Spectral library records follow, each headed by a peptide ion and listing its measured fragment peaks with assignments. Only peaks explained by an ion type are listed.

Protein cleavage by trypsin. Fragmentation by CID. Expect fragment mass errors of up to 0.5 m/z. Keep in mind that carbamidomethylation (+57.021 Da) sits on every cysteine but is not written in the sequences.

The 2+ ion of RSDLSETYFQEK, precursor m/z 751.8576
359.31 35 b(3)
387.30 24 y(3)-NH3
551.36 29 y(4)
559.38 55 b(5)
771.49 25 b(7)-H2O
789.36 39 b(7)
924.51 25 a(8)
952.50 100 b(8)
953.52 30 b(8) 13C
1099.58 84 b(9)
1100.56 38 b(9) 13C
1144.66 24 y(9)
1227.64 54 b(10)
1228.66 32 b(10) 13C
1356.71 45 b(11)
1357.65 30 b(11) 13C
How sure: high, 99%

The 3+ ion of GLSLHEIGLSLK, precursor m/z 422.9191
143.13 4 a(2)
171.11 3 b(2)
347.30 3 y(3)
505.30 4 y(9)++
517.33 8 y(5)
548.95 100 y(10)++
How sure: high, 99%

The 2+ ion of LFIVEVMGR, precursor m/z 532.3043
232.16 8 y(2)
233.17 24 a(2)
261.17 39 b(2)
363.26 17 y(3)
364.38 1 y(3) 13C
374.25 28 b(3)
375.29 2 b(3) 13C
402.31 12 y(7)++
444.37 2 y(4)-H2O
445.32 12 a(4) or y(4)-NH3
462.24 3 y(4)
591.28 59 y(5)
592.29 7 y(5) 13C
602.32 11 b(5)
603.41 2 b(5) 13C
690.37 79 y(6)
691.36 9 y(6) 13C
701.43 10 b(6)
702.44 2 b(6) 13C
803.47 100 y(7)
804.48 13 y(7) 13C
832.38 9 b(7)
833.56 1 b(7) 13C
950.58 4 y(8)
How sure: high, 99%